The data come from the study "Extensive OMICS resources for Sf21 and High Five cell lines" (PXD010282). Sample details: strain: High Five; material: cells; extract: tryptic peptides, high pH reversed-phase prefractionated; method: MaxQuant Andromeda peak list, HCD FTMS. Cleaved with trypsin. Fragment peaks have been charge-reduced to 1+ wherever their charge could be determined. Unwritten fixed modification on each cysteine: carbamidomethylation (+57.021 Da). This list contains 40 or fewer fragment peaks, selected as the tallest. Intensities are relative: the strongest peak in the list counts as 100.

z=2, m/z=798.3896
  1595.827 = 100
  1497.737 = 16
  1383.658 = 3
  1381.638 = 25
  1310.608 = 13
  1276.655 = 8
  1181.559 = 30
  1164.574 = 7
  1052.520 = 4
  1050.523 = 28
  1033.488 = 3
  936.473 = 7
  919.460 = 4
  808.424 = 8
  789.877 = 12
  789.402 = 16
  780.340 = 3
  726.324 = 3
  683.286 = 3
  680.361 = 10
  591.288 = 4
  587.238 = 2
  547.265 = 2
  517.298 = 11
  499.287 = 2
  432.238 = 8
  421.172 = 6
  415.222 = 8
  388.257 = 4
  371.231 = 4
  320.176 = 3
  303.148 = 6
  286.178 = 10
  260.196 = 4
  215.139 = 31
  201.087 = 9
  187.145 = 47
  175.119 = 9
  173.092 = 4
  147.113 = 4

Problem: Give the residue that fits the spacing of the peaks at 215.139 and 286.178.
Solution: Observed 71.039, residue mass 71.037, matched to alanine (A).

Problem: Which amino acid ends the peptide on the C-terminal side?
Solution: Lysine, K.

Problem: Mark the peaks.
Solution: 147.113 [y1 +K]; 260.196 [y2 +L]; 388.257 [y3 +Q]; 517.298 [y4 +E]; 680.361 [y5 +Y]; 808.424 [y6 +Q]; 936.473 [y7 +Q]; 1050.523 [y8 +N]; 1181.559 [y9 +M]; 591.288 [y9(2+)]; 1310.608 [y10 +E]; 1381.638 [y11 +A]; 215.139 [b2 +TL]; 286.178 [b3 +A]; 415.222 [b4 +E]; 371.231 [y3-17]; 499.287 [y4-18]; 919.460 [y7-17]; 1033.488 [y8-17]; 187.145 [a2]; 789.877 [precursor-17(2+)]; 173.092 [internal AE-28]; 201.087 [internal AE]; 421.172 [internal QYE]

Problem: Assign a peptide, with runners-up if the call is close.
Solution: TLAEMNQQYEQLK, 99%

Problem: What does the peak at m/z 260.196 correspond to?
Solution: The peak at m/z 260.196 is assigned to y2, which represents the last 2 residues (LK), charge 1+.